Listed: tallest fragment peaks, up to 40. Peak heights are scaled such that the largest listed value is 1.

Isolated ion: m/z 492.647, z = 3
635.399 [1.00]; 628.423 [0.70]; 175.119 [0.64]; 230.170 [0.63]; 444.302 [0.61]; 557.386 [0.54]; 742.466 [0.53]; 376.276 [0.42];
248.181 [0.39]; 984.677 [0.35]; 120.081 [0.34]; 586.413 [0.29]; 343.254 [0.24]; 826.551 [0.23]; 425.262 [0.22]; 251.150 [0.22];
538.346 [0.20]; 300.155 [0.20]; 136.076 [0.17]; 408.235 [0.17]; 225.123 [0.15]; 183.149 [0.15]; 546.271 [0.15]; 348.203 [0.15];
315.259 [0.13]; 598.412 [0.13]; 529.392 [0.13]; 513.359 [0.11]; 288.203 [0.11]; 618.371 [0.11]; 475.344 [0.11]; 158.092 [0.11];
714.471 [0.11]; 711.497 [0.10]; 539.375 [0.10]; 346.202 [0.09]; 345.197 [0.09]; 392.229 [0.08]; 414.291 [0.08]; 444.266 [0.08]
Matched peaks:
- y1+ +R, 175.119
- y2+ +L, 288.203
- y3+ +H, 425.262
- y4+ +L, 538.346
- y5+ +P, 635.399
- b1+ +[TMT6plex]-I, 343.254
- b2+ +T, 444.302
- b3+ +I, 557.386
- b4+ +A, 628.423
- b5+ +N, 742.466
- y1-NH3+, 158.092
- y3-NH3+, 408.235
- y5-NH3+, 618.371
- b3-H2O+, 539.375
- a1+, 315.259
- a3+, 529.392
- a5+, 714.471
- internal-LH, 251.150
- internal-PLH, 348.203
- tag ion, 230.170
Candidate: [TMT6plex]-ITIANVPLHLR, 99%
PTMs: a TMT 6/10/11-plex tag on the N-terminus
Elemental formula: C65[13C]4H119N18[15N]O16
Bond coverage: 10 of 10
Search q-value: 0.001
Precursor neutral mass: 1474.919 Da

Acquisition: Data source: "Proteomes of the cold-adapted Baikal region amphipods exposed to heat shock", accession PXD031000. Sample details: organism: Eulimnogammarus verrucosus; material: whole body; mixed conditions: heat shock (24.6 °C, 24 h), control 6 °C before and after exposition, pooled reference. Enzyme used for proteolysis: trypsin. Instrument used: Q Exactive. The software merged each recognised isotope cluster into one peak at charge 1.